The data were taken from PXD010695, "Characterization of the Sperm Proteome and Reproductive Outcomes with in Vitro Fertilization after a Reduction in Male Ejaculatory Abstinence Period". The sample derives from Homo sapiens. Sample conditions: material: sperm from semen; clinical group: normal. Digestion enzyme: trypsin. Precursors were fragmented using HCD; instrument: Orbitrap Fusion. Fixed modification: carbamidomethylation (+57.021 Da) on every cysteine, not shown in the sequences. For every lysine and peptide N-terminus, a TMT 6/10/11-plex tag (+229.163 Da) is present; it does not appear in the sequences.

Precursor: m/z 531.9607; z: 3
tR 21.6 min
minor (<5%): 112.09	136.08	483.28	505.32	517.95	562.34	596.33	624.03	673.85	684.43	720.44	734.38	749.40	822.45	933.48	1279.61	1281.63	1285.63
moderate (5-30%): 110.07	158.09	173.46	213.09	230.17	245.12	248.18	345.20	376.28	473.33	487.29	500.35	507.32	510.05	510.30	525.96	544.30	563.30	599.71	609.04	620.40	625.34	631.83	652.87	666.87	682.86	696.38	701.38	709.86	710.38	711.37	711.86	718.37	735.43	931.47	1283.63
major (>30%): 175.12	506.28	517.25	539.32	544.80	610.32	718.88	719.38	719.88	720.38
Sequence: DGDVKDMLSR, probability 0.99
Chemical formula: C61[13C]8H118N16[15N]2O22S
Monoisotopic mass: 1592.8598 Da
Intensity explained: 40%
Bond coverage: 7 of 9
Protein: Kinesin-like protein KIF9 (KIF9, Q9HAQ2)
Residues the ladder does not order: G2-D3, V4-K5
Peaks accounted for:
- 544.80: b6++
- 539.32: y7++
- 506.28: y4
- 517.25: b3
- 610.32: b7++
- 175.12: y1
- 230.17: intact tag
- 710.38: b9++
- 666.87: b8++
- 625.34: y9++
- 525.96: prec-H2O+++
- 345.20: b1
- 701.38: b9-H2O++
- 245.12: y2-NH3
- 487.29: b5++
- 158.09: y1-NH3
- 112.09: imm. R-NH3